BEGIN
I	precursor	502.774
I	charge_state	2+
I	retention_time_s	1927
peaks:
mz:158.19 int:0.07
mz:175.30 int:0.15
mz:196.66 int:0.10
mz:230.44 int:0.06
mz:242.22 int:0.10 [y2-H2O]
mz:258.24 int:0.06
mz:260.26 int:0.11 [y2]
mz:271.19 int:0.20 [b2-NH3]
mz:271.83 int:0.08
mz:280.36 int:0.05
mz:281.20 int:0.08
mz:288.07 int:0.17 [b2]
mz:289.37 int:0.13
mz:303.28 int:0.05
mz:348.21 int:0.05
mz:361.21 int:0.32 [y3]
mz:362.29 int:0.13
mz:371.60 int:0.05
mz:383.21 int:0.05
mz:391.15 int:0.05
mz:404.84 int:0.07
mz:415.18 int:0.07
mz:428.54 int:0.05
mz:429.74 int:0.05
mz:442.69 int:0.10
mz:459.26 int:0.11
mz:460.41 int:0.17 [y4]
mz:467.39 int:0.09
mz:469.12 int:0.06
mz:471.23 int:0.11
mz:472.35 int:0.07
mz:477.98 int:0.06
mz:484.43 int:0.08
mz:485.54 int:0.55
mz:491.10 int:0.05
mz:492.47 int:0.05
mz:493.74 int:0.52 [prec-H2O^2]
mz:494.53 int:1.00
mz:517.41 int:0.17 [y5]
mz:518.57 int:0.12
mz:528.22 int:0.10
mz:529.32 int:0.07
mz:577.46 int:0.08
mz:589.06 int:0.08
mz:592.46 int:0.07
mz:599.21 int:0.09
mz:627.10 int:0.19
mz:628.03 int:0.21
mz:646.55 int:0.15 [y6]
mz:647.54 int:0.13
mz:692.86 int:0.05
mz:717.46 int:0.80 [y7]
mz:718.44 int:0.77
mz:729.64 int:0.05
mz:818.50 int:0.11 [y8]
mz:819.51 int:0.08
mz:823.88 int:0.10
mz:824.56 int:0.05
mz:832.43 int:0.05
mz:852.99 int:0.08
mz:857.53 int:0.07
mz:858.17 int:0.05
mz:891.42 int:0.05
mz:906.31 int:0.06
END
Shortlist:
  WTAEGVTLK, probability 99%
Monoisotopic mass: 1003.5338 Da; Explained intensity: 31%; Cleavages seen: 7 of 8; Protein match: Uncharacterized protein (BN1708_006457, A0A0G4LF08); Species: Verticillium longisporum; Observed mass: 1003.533 Da; Order not shown by the fragments: L8-K9

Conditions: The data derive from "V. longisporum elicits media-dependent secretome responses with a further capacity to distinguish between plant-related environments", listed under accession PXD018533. Material from Verticillium longisporum was analysed. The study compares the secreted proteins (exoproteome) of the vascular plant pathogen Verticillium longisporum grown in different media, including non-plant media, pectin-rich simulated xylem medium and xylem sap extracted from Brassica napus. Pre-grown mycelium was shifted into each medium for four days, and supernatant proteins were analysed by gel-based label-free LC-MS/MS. Supernatant proteins precipitated with TCA/acetone, separated by 12% SDS-PAGE, lanes cut into ten slices, in-gel trypsin digestion; C18 PepMap nano-LC with LTQ Velos Pro MS/MS; Proteome Discoverer Sequest/Mascot search, spectral counting. The sample: strain: Vl43; material: culture supernatant (exoproteome); medium: simulated xylem medium; time: 4 days in test medium after 4 days pre-culture. Peptides were generated by digestion with trypsin. Acquisition: CID on LTQ Orbitrap Velos. Fragments were measured at unit resolution, so match them within 0.5 m/z.